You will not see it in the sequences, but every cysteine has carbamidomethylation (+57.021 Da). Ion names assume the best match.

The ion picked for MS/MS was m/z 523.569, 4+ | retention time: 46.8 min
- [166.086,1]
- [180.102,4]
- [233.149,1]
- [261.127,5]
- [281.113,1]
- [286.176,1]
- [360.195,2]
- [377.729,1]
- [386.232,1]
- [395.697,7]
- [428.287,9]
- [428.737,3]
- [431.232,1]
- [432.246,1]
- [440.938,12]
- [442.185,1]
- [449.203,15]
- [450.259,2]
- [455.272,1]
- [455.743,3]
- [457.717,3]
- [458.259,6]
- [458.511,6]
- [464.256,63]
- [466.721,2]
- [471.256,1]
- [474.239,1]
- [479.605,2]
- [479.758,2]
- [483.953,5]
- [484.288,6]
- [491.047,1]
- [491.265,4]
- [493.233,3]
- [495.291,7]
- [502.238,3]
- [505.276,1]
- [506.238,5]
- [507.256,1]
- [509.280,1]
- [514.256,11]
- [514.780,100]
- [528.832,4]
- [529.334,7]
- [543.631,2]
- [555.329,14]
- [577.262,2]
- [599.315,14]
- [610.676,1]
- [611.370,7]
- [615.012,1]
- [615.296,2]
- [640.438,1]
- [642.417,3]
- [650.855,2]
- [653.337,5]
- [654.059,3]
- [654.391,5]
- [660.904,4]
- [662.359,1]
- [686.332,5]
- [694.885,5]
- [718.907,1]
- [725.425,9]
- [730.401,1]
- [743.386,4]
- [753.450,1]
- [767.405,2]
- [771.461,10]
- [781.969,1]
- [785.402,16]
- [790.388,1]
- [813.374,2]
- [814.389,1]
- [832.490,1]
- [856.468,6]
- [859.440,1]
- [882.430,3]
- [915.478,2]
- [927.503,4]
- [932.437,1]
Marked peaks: 428.287: y4, 529.334: y5, 642.417: y6, 771.461: y7, 386.232: y7++, 611.370: b13++, 660.904: b14++, 440.938: b14+++, 725.425: b15++, 483.953: b15+++, 781.969: b16++, 832.490: b17++, 555.329: b17+++, 654.059: b20+++, 753.450: y7-H2O, 484.288: b15+++ iso1, 654.391: b20+++ iso1
Possible identities:
  VVKGSVPGKVGNVVEITPAKL | 0.90
Modifications: none; Chemical formula: C95H167N25O27; Monoisotopic mass: 2090.2463 Da; Share of listed intensity explained: 21%; Taxon: Chlamydomonas reinhardtii; Precursor neutral mass: 2090.247 Da

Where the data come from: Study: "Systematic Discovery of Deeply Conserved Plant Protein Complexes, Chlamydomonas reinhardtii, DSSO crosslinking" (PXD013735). Sample origin: Chlamydomonas reinhardtii. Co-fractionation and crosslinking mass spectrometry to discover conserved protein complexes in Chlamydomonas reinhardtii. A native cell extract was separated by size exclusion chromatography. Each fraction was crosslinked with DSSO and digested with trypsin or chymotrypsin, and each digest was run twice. Recorded for this sample: run type: fraction series; strain: UTEX 90; material: whole-cell native extract; treatment: DSSO crosslinking (0.5 mM, 1 hour); extract: size exclusion chromatography fraction of native extract; fraction: SEC fraction 14. The sample was digested using chymotrypsin. The mass spectrometer used was Orbitrap Fusion Lumos, with CID as the fragmentation method.